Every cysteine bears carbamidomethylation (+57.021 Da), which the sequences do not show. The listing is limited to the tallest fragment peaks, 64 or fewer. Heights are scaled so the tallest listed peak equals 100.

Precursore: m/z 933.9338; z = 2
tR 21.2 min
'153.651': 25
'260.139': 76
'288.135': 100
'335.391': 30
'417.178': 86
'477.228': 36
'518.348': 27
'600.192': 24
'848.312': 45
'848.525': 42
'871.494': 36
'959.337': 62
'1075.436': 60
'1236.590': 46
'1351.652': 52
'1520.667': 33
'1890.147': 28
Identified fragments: 477.228 (y4); 1236.590 (y12); 1351.652 (y13); 288.135 (b2); 417.178 (b3); 260.139 (a2)
Proposed sequence: TWEVDGTTQTTGIENSK
Est. probability: 85%
Lower-ranked matches: none of these 15%
Theoretical neutral mass: 1865.8643 Da
Intensity explained: 49%
Bonds covered: 5 of 16
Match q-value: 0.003

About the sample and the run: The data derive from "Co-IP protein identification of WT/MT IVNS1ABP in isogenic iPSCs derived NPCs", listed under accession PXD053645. The sample derives from Homo sapiens. A new disease with severe neurological deficits and progeria symptoms is caused by IVNS1ABP mutation. Isogenic iPSC lines from patient fibroblasts were differentiated into neural progenitor cells, and IVNS1ABP was immunoprecipitated to identify protein interactors of wild type and mutant IVNS1ABP. Sample conditions: material: iPSC-derived neural progenitor cells; extract: IVNS1ABP antibody co-immunoprecipitation. Digest: trypsin. Spectra from LTQ Orbitrap Elite, fragmentation method HCD.